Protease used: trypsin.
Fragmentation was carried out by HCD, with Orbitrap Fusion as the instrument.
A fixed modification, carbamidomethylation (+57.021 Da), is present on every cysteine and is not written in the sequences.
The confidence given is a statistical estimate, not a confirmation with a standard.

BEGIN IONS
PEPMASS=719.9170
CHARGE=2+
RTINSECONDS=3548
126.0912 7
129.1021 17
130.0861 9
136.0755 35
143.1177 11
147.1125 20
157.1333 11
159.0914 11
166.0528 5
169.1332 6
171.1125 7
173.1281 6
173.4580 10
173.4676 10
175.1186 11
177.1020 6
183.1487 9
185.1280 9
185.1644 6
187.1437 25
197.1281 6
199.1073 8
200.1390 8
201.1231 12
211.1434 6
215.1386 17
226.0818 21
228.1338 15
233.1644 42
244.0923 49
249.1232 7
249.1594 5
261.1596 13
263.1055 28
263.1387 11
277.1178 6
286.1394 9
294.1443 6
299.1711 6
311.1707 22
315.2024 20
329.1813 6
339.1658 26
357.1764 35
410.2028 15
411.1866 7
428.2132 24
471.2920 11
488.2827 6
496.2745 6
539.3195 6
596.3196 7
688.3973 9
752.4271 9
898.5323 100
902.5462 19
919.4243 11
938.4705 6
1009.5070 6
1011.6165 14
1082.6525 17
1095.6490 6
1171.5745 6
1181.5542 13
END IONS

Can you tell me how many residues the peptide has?
It contains 13 residues.

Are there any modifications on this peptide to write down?
No modifications to list.

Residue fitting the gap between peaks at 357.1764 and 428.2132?
The separation is 71.0368, consistent with alanine (A) at residue mass 71.0371.

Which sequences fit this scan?
ENIALPLSLQNVK 99%

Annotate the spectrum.
y1 (147.1125), y4 (488.2827), y6 (688.3973), y8 (898.5323), y9 (1011.6165), y10 (1082.6525), b2 (244.0923), b3 (357.1764), b4 (428.2132), y1-H2O (129.1021), y1-NH3 (130.0861), b2-H2O (226.0818), b3-H2O (339.1658), b4-H2O (410.2028), b4-NH3 (411.1866), a3 (329.1813), internal-NIA (299.1711), internal-PLSLQ (539.3195)

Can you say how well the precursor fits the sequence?
Using the theoretical m/z of 719.9168, one obtains an error of +0.2 ppm.